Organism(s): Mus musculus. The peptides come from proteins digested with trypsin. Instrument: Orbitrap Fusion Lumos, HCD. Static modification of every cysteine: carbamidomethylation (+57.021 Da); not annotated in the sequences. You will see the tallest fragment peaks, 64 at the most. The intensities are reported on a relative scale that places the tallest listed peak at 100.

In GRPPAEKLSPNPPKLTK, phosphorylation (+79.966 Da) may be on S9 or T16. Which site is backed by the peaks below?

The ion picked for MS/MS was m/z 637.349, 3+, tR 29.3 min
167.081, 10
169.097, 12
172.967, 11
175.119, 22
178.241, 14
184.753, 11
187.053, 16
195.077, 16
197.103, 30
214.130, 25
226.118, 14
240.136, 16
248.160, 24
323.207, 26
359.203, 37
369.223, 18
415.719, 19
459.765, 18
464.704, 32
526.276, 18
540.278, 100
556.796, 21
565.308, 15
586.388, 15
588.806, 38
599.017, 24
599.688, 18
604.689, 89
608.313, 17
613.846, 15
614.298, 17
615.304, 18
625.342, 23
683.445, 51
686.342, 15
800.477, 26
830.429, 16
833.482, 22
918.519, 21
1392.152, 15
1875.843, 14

The location is S9: GRPPAEKLS[Phospho]PNPPKLTK. Ion evidence (y2 at 248.160, b11++ at 614.298 and y6 at 683.445) fits S9, not T16.

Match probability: 99%
Peak assignments: 248.160 y2 | 586.388 y5 | 683.445 y6 | 214.130 b2 | 240.136 b5++ | 608.313 b6 | 614.298 b11++ | 197.103 b2-NH3 | 918.519 b9-H3PO4 | 459.765 b9-H3PO4++ | 565.308 b11-H3PO4++ | 613.846 b12-H3PO4++ | 833.482 b16-H3PO4++ | 604.689 prec-H3PO4+++ | 323.207 PPK internal